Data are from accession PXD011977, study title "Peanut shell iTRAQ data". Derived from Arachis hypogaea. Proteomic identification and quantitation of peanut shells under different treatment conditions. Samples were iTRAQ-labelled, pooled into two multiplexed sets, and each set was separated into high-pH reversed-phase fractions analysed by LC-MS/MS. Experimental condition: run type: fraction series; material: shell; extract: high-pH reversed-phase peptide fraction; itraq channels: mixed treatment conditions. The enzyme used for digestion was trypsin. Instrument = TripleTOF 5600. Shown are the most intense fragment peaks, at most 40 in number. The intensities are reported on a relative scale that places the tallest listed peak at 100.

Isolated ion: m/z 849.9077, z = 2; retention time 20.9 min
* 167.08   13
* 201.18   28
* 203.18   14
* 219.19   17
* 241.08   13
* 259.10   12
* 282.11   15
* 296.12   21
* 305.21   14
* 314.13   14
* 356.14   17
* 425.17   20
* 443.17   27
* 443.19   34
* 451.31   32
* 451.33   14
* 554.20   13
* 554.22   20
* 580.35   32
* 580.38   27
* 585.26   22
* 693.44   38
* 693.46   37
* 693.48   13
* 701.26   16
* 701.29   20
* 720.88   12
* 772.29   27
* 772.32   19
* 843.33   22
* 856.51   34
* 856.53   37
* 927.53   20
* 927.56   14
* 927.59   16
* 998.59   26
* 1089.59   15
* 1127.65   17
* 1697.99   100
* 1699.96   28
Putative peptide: (ac)-TDPSEEAAYIEK(itraq8) (very strong)
Modified residues: acetylation on the N-terminus and an iTRAQ 8-plex tag on K12; Cleavages seen: 10 of 11; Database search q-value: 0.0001; Source protein: Apoptosis inhibitor 5 (Ahy_A03g011478, A0A445DQT5); Location: 2-13; Precursor neutral mass: 1697.801 Da
Fragment annotation: 241.08 is b2-H2O | 314.13 is int. PSE | 356.14 is b3 | 425.17 is b4-H2O | 443.17 is b4 | 451.31 is y1 | 554.22 is b5-H2O | 580.35 is y2 | 693.44 is y3 | 701.26 is b6 | 720.88 is y10²⁺ | 772.29 is b7 | 843.33 is b8 | 856.51 is y4 | 927.53 is y5 | 998.59 is y6 | 1127.65 is y7